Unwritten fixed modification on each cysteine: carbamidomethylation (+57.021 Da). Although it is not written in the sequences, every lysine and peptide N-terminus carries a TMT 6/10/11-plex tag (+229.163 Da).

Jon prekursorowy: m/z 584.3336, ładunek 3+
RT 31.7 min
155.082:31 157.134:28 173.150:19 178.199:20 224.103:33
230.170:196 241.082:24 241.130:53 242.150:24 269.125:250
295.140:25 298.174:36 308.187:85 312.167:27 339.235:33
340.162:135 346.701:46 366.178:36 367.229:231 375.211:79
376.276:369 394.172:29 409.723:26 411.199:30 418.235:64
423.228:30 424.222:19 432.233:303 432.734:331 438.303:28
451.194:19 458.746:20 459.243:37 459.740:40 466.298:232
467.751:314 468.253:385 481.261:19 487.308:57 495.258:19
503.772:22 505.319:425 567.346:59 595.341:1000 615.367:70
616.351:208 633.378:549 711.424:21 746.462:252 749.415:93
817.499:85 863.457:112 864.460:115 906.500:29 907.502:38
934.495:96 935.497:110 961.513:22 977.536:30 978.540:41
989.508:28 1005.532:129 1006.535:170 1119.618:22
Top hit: HVEPGNAAIQEK (confidence 0.99)
Mass error: +0.6 ppm
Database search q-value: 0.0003
Source protein: Hydroxyacylglutathione hydrolase, mitochondrial (Hagh, Q99KB8)
Residues: 234-245
Species: Mus musculus
Observed mass: 1749.979 Da
Order not shown by the fragments: none
Fragment annotation: 376.28 y1, 505.32 y2, 633.38 y3, 746.46 y4, 817.50 y5, 367.23 b1, 466.30 b2, 595.34 b3, 298.17 b3^2+, 346.70 b4^2+, 749.42 b5, 375.21 b5^2+, 863.46 b6, 432.23 b6^2+, 934.50 b7, 467.75 b7^2+, 1005.53 b8, 487.31 y2-18, 615.37 y3-18, 616.35 y3-17, 308.19 y3-18^2+, 423.23 b6-18^2+, 458.75 b7-18^2+, 459.24 b7-17^2+, 339.24 a1, 438.30 a2, 567.35 a3, 906.50 a7, 977.54 a8, 155.08 internal-PG, 242.15 internal-IQ, 269.13 internal-PGN, 340.16 internal-PGNA, 411.20 internal-PGNAA, 230.17 intact tag, 432.73 b6^2+ isotope, 459.74 b7-17^2+ isotope, 864.46 b6 isotope, 935.50 b7 isotope

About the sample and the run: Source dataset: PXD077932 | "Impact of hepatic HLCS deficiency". The sample is from Mus musculus. Sample details: run type: fraction series; material: liver; genotype: Hlcs floxed; time: 24 h fasted; tmt mix: eGFP-injected control and iCre-injected Hlcs liver knockout; fraction: 16. Digestion: trypsin. Fragmentation was carried out by HCD, with Orbitrap Fusion Lumos as the instrument.